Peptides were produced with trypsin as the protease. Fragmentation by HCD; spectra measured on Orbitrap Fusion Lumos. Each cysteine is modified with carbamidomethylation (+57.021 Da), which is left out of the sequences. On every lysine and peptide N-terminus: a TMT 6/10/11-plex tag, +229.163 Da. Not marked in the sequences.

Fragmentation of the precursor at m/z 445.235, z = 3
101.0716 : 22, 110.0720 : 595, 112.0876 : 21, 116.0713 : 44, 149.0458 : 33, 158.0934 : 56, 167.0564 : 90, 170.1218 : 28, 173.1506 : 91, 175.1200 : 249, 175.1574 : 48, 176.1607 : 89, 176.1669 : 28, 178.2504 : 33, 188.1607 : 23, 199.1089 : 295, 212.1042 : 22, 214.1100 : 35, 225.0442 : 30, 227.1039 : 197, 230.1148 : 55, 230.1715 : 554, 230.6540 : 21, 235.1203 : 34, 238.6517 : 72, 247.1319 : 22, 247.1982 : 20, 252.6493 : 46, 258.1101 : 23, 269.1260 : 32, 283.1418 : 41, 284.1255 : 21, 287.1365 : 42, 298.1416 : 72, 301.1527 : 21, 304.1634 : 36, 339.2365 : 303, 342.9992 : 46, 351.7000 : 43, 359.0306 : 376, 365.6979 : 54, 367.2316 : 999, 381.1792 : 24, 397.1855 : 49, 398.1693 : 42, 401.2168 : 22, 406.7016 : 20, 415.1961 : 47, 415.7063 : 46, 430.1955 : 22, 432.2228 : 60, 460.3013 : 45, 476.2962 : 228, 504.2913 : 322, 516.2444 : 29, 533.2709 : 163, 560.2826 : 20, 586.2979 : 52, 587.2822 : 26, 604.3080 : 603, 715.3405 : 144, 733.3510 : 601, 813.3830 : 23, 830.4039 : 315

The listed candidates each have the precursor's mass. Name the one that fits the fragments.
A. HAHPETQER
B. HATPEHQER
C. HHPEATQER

HHPEATQER, choice C.

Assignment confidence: 0.99
Annotated peaks:
y1	175.1200
y2	304.1634
y3	432.2228
y4	533.2709
y5	604.3080
y6	733.3510
y7	830.4039
y7++	415.7063
b1	367.2316
b2	504.2913
b2++	252.6493
b4++	365.6979
b5++	401.2168
y1-NH3	158.0934
y2-NH3	287.1365
y3-NH3	415.1961
y4-NH3	516.2444
y5-H2O	586.2979
y5-NH3	587.2822
y6-H2O	715.3405
y7-NH3	813.3830
y7-H2O++	406.7016
a1	339.2365
a2	476.2962
PE-CO internal	199.1089
TQ-H2O internal	212.1042
PE internal	227.1039
TQ internal	230.1148
HP internal	235.1203
QE internal	258.1101
ATQ-H2O internal	283.1418
PEA internal	298.1416
ATQ internal	301.1527
EATQ internal	430.1955
immonium Q	101.0716
immonium H	110.0720
immonium R-NH3	112.0876
tag ion	230.1715